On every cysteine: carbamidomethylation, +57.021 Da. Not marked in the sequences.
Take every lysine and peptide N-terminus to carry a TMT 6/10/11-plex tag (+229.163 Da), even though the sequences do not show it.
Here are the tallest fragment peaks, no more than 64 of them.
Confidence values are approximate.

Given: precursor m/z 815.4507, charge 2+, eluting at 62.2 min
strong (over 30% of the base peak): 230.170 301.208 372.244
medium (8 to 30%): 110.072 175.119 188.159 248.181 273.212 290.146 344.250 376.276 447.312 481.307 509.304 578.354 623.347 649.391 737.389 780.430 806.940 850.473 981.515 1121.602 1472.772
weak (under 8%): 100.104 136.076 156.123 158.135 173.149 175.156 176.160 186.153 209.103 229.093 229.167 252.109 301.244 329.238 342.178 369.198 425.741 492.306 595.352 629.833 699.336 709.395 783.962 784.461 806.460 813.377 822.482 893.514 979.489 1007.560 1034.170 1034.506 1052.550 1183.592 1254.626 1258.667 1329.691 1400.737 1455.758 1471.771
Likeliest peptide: AAHNNLMAMAK
Assignment confidence: high, 99%
PTMs: only the fixed ones; Elemental formula: C64[13C]8H122N18[15N]2O18S2; Theoretical neutral mass: 1628.8896 Da; Share of listed intensity explained: 73%; Bond coverage: 10 of 10; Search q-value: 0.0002; From protein: Complement component 4A (C4A, A0AAA9S3H4); Protein positions: 1210-1220; Organism: Bos taurus; Observed mass: 1628.887 Da
Fragment ions: 110.07 is H immonium, 209.10 is int. AH, 229.09 is int. NN, 230.17 is whole tag, 252.11 is int. HN, 273.21 is a1+, 301.21 is b1+, 342.18 is int. NNL, 344.25 is a2+, 369.20 is b5++, 372.24 is b2+, 376.28 is y1+, 425.74 is b6++, 447.31 is y2+, 481.31 is a3+, 509.30 is b3+, 578.35 is y3+, 595.35 is a4+, 623.35 is b4+, 629.83 is y9++, 649.39 is y4+, 709.40 is a5+, 737.39 is b5+, 780.43 is y5+, 806.94 is p-NH3++, 822.48 is a6+, 850.47 is b6+, 893.51 is y6+, 981.52 is b7+, 1007.56 is y7+, 1052.55 is b8+, 1121.60 is y8+, 1183.59 is b9+, 1254.63 is b10+, 1258.67 is y9+, 1329.69 is y10+

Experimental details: Sample organism: Bos taurus. Experimental condition: material: serum. Protease: trypsin. Source instrument: Q Exactive.